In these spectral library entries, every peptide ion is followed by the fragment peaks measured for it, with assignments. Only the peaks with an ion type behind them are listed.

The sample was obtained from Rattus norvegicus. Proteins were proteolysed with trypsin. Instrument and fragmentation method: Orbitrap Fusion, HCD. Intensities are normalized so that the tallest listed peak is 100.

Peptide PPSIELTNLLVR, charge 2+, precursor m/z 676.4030
add_peak(157.097, 10)(internal-PS-CO) add_peak(167.118, 7)(a2) add_peak(175.119, 30)(y1) add_peak(185.091, 20)(internal-PS) add_peak(195.113, 11)(b2) add_peak(215.140, 11)(internal-LT) add_peak(243.134, 14)(internal-IE) add_peak(274.188, 7)(y2) add_peak(280.167, 15)(internal-PSI-H2O) add_peak(282.144, 16)(b3)
add_peak(298.177, 8)(internal-PSI) add_peak(367.234, 8)(a4) add_peak(387.275, 6)(y3) add_peak(395.228, 14)(b4) add_peak(427.217, 13)(internal-PSIE) add_peak(524.273, 13)(b5) add_peak(614.404, 12)(y5) add_peak(618.871, 6)(y11-H2O++) add_peak(619.353, 5)(b6-H2O) add_peak(627.874, 100)(y11++)
add_peak(637.360, 6)(b6) add_peak(667.398, 18)(precursor-H2O++) add_peak(715.446, 53)(y6) add_peak(828.530, 45)(y7) add_peak(852.450, 7)(b8) add_peak(957.572, 82)(y8) add_peak(965.532, 10)(b9) add_peak(1070.663, 37)(y9) add_peak(1078.618, 7)(b10) add_peak(1157.690, 74)(y10)
add_peak(1254.742, 72)(y11)
Match confidence: near certain

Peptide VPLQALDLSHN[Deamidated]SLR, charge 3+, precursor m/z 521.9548
add_peak(110.071, 13)(Imm-H) add_peak(169.133, 21)(a2) add_peak(172.107, 2)(internal-QA-CO) add_peak(175.119, 9)(y1) add_peak(183.149, 46)(internal-PL-CO) add_peak(197.129, 21)(b2) add_peak(200.103, 4)(internal-QA) add_peak(211.144, 22)(internal-PL) add_peak(242.149, 11)(internal-LQ) add_peak(300.155, 4)(internal-ALD)
add_peak(310.212, 3)(b3) add_peak(313.185, 11)(internal-LQA) add_peak(314.162, 16)(y5++) add_peak(339.202, 18)(internal-PLQ) add_peak(357.681, 11)(y6++) add_peak(375.235, 22)(y3) add_peak(410.238, 6)(internal-PLQA) add_peak(414.221, 14)(y7++) add_peak(428.213, 3)(internal-QALD) add_peak(438.269, 4)(b4)
add_peak(471.735, 10)(y8++) add_peak(472.248, 7)(y4-H2O) add_peak(488.931, 100)(y13+++) add_peak(490.262, 28)(y4) add_peak(509.310, 3)(b5) add_peak(528.275, 20)(y9++) add_peak(563.795, 41)(y10++) add_peak(618.819, 23)(y11-H2O++) add_peak(619.314, 59)(y11-NH3++) add_peak(627.320, 16)(y5)
add_peak(627.826, 40)(y11++) add_peak(638.350, 10)(internal-PLQALD) add_peak(684.367, 41)(y12++) add_peak(714.351, 24)(y6) add_peak(732.892, 20)(y13++) add_peak(737.413, 7)(b7) add_peak(827.435, 10)(y7) add_peak(942.463, 22)(y8) add_peak(1055.552, 11)(y9) add_peak(1126.583, 16)(y10)
Match confidence: near certain

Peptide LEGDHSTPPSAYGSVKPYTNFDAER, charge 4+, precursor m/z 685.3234
add_peak(120.080, 12)(Imm-F) add_peak(136.076, 66)(Imm-Y) add_peak(175.119, 10)(y1) add_peak(207.112, 41)(internal-AY-CO) add_peak(215.139, 10)(a2) add_peak(235.108, 39)(internal-AY) add_peak(243.133, 9)(b2) add_peak(375.199, 15)(y3) add_peak(410.186, 10)(b8-H2O++) add_peak(419.191, 9)(b8++)
add_peak(441.172, 31)(internal-DHST) add_peak(490.225, 17)(y4) add_peak(502.227, 11)(b10-H2O++) add_peak(537.744, 12)(b11-H2O++) add_peak(556.754, 10)(y9++) add_peak(557.256, 10)(y9++ isotope) add_peak(620.800, 17)(y10++) add_peak(637.295, 13)(y5) add_peak(713.847, 11)(y12++) add_peak(722.309, 25)(b7-H2O)
add_peak(733.358, 9)(y13-H2O++) add_peak(740.319, 42)(b7) add_peak(742.361, 73)(y13++) add_peak(751.335, 12)(y6) add_peak(823.892, 42)(y14++) add_peak(837.373, 8)(b8) add_peak(852.384, 10)(y7) add_peak(859.414, 17)(y15++) add_peak(902.929, 20)(y16++) add_peak(951.455, 18)(y17++)
add_peak(1003.445, 9)(b10-H2O) add_peak(1074.485, 13)(b11-H2O) add_peak(1092.494, 21)(b11) add_peak(1112.499, 100)(y9)
Match confidence: near certain

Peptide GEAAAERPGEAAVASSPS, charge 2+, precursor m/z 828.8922
add_peak(155.082, 2)(internal-PG) add_peak(185.092, 7)(y2-H2O) add_peak(187.072, 3)(b2) add_peak(203.103, 100)(y2) add_peak(258.109, 5)(b3) add_peak(272.125, 8)(y3-H2O) add_peak(290.134, 15)(y3) add_peak(329.144, 3)(b4) add_peak(377.165, 2)(y4) add_peak(400.185, 2)(b5)
add_peak(448.206, 2)(y5) add_peak(520.245, 6)(b11++) add_peak(555.762, 18)(b12++) add_peak(605.297, 12)(b13++) add_peak(640.814, 6)(b14++) add_peak(675.332, 4)(b15-H2O++) add_peak(675.823, 2)(b15-NH3++) add_peak(685.324, 9)(b7) add_peak(718.842, 2)(b16-H2O++) add_peak(782.389, 2)(b8)
add_peak(968.446, 6)(b10) add_peak(1039.491, 10)(b11) add_peak(1110.519, 21)(b12) add_peak(1181.596, 6)(a13) add_peak(1209.586, 19)(b13) add_peak(1252.633, 3)(a14) add_peak(1257.621, 3)(y13) add_peak(1280.623, 20)(b14) add_peak(1328.654, 2)(y14) add_peak(1367.659, 14)(b15)
add_peak(1436.674, 9)(b16-H2O) add_peak(1437.654, 5)(b16-NH3) add_peak(1454.689, 45)(b16)
Match confidence: near certain